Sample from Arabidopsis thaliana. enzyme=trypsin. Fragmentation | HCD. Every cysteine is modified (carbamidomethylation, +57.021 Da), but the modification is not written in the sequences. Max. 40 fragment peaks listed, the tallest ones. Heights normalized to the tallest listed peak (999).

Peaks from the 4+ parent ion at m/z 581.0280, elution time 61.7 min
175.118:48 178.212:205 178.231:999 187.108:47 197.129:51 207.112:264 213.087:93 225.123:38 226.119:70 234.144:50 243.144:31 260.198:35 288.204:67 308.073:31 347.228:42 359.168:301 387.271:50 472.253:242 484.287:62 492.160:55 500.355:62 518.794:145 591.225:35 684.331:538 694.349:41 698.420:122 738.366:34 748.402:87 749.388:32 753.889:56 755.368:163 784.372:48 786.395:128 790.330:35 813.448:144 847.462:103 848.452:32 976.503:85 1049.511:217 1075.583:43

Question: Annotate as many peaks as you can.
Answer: y2 +SK at 234.14; y3 +L at 347.23; y4 +H at 484.29; y6 +TY at 748.40; y7 +V at 847.46; y8 +E at 976.50; y9 +V at 1075.58; b3 +RSD at 359.17; b4 +I at 472.25; b6 +PD at 684.33; b7 +A at 755.37; internal PSCM[Oxidation] at 492.16; internal PSCM[Oxidation]V at 591.23

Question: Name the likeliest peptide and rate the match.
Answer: RSDIPDAPSCM[Oxidation]VEVTYHLSK - 99%

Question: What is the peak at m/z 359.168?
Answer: The m/z 359.168 peak is b3, meaning the first 3 residues (RSD), charge 1+.

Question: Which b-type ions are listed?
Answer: b3, b4, b6 and b7.

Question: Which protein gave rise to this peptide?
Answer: Calcineurin-binding protein 1 (CABIN1, F4JV59), residues 475 to 494; it is shared, with other genes numbering 3.

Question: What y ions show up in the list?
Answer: y2, y3, y4, y6, y7, y8 and y9.